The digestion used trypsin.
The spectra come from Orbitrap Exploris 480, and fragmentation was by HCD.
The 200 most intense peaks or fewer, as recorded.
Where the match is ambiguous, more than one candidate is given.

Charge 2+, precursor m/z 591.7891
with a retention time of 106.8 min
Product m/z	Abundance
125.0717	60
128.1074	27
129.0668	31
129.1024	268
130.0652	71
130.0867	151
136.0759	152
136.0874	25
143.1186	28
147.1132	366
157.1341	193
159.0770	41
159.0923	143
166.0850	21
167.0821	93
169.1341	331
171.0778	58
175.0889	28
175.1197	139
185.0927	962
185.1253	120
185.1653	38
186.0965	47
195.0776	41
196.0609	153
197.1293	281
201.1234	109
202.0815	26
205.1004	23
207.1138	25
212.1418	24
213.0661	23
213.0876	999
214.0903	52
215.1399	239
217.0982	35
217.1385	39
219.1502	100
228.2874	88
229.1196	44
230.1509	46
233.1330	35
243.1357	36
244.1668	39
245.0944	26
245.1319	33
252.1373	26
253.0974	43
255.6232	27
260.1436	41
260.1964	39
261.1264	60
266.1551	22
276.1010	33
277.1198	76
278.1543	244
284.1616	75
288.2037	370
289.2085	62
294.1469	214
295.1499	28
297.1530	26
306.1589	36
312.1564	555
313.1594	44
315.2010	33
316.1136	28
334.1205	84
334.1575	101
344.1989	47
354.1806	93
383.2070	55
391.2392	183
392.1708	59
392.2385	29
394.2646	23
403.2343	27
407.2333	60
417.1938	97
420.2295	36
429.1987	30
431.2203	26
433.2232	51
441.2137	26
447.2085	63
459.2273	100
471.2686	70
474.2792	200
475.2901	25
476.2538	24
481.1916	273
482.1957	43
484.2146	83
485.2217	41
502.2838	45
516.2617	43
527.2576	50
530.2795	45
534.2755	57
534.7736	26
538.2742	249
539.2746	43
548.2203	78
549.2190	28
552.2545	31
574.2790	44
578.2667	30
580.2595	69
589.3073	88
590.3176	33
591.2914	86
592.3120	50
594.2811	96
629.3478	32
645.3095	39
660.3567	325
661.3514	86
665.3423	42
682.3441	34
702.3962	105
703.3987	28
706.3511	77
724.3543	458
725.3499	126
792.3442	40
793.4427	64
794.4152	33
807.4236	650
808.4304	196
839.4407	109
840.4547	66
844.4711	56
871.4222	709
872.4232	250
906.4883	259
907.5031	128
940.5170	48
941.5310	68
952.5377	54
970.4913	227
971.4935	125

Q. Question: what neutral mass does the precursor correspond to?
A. Taking the proton mass 1.00728 off the m/z and then multiplying by 2 gives 1181.564 Da.

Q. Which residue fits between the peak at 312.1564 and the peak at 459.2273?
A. The observed gap, 147.0709, agrees with the residue mass of phenylalanine (F), 147.0684.

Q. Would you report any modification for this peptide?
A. Yes, specifically oxidation on M6.

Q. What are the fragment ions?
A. [(129.1024, "y1-18"), (130.0867, "y1-17"), (147.1132, "y1"), (159.0923, "immonium W"), (169.1341, "internal-PV-28"), (185.0927, "a2"), (186.0965, "a2 iso1"), (195.0776, "b2-18"), (197.1293, "internal-PV"), (213.0876, "b2"), (214.0903, "b2 iso1"), (217.1385, "internal-IM-28"), (245.1319, "internal-IM"), (260.1436, "y2-18"), (261.1264, "y2-17"), (278.1543, "y2"), (284.1616, "a3"), (294.1469, "b3-18"), (295.1499, "b3-18 iso1"), (306.1589, "internal-FW-28"), (312.1564, "b3"), (313.1594, "b3 iso1"), (334.1205, "internal-WM(+15.99)"), (334.1575, "internal-FW"), (344.1989, "internal-PVF"), (391.2392, "y3"), (392.1708, "internal-M(+15.99)IM"), (392.2385, "y3 iso1"), (433.2232, "internal-VFW"), (441.2137, "b4-18"), (447.2085, "internal-WM(+15.99)I"), (459.2273, "b4"), (474.2792, "y4-64"), (481.1916, "internal-FWM(+15.99)"), (482.1957, "internal-FWM(+15.99) iso1"), (530.2795, "internal-PVFW"), (534.2755, "y8(2+)"), (534.7736, "y8(2+) iso1"), (538.2742, "y4"), (539.2746, "y4 iso1"), (580.2595, "internal-VFWM(+15.99)"), (645.3095, "b5"), (660.3567, "y5-64"), (724.3543, "y5"), (792.3442, "b6"), (807.4236, "y6-64"), (808.4304, "y6-64 iso1"), (871.4222, "y6"), (872.4232, "y6 iso1"), (906.4883, "y7-64"), (970.4913, "y7"), (971.4935, "y7 iso1")]

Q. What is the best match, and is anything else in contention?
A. DPVFWM(+15.99)IMK
Certainty: firm, 99%